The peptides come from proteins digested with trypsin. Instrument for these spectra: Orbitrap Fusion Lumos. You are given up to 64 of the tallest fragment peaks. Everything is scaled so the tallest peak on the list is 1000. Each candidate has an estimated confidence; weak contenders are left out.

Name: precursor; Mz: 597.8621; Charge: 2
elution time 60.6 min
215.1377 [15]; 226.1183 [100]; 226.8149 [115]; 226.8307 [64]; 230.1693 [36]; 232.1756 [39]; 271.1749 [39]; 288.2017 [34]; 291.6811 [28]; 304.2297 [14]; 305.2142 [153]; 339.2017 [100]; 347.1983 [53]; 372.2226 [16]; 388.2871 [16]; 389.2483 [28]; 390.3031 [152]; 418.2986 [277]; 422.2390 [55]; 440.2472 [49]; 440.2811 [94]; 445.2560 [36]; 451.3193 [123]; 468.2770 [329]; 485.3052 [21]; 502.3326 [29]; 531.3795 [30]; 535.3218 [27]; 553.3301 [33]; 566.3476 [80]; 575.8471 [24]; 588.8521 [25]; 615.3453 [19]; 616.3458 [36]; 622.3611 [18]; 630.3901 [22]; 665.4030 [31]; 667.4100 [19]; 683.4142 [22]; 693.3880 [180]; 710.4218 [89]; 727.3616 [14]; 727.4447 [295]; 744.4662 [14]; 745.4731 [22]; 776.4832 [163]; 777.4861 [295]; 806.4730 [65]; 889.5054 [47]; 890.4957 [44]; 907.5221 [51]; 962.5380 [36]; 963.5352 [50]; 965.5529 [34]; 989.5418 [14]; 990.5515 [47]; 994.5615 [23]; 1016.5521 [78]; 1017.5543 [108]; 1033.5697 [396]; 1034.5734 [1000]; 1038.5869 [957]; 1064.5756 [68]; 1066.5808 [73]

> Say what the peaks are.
{"288.2017": "y2 +IR", "389.2483": "y3 +T", "502.3326": "y4 +L", "630.3901": "y5 +Q", "727.4447": "y6 +P", "468.2770": "b1 +[TMTpro]-Y", "693.3880": "b3 +PQ", "806.4730": "b4 +L", "907.5221": "b5 +T", "271.1749": "y2-NH3", "372.2226": "y3-NH3", "485.3052": "y4-NH3", "710.4218": "y6-NH3", "889.5054": "b5-H2O", "890.4957": "b5-NH3", "440.2811": "a1", "665.4030": "a3", "588.8521": "precursor-H2O++", "339.2017": "int(PQL)", "440.2472": "int(PQLT)", "553.3301": "int(PQLTI)", "305.2142": "cleaved tag"}

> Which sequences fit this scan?
[TMTpro]-YPQLTIR - secure, 99%